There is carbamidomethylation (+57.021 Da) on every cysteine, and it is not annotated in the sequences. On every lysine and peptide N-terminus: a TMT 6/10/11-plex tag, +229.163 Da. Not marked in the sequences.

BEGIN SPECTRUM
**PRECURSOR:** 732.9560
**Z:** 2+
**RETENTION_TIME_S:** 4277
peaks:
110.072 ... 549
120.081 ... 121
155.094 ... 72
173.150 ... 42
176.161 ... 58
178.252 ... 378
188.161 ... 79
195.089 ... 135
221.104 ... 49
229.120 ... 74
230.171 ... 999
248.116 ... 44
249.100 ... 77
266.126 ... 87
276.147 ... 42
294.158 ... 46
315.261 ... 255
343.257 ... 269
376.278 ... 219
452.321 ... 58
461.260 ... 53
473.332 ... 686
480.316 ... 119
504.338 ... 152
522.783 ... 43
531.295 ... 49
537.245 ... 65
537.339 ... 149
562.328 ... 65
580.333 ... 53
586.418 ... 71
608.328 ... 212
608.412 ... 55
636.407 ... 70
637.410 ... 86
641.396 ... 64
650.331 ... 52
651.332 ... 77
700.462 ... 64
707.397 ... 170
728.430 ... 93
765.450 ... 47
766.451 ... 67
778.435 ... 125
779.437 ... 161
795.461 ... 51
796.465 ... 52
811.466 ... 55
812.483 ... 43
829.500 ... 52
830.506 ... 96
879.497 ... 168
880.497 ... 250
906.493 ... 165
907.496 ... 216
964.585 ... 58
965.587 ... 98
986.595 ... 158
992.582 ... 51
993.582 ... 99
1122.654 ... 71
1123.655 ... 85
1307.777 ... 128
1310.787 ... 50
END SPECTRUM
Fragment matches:
mz,ion
376.278,y1 +K
473.332,y2 +P
586.418,y3 +L
700.462,y4 +N
829.500,y5 +E
1122.654,y8 +HGV
343.257,b1 +I
480.316,b2 +H
537.339,b3 +G
636.407,b4 +V
765.450,b5 +E
879.497,b6 +N
992.582,b7 +L
812.483,y5-NH3
315.261,a1
452.321,a2
608.412,a4
964.585,a7
294.158,internal HGV
110.072,imm. H
230.171,whole tag
1123.655,y8 13C
Top hit: IHGVENLPK
Est. probability: 0.99
Other possibilities: none found
Formula: C61[13C]8H115N15[15N]2O17
Theoretical neutral mass: 1463.8866 Da
Intensity explained: 50%
Backbone bonds with an ion: 8 of 8
Source protein: 1-acyl-sn-glycerol-3-phosphate acyltransferase (Dhaf_3386, B8G2Q4)
Residues: 22-30

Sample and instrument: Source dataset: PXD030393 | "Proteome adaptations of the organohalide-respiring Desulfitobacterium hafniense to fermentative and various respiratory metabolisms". The sample comes from Desulfitobacterium hafniense DCB-2. Experimental condition: strain: DCB-2; material: cells; extract: OFF-Gel peptide fraction; fraction: 09. Proteins were digested with trypsin. The measurements used Orbitrap Fusion Lumos as the mass spectrometer and HCD for fragmentation.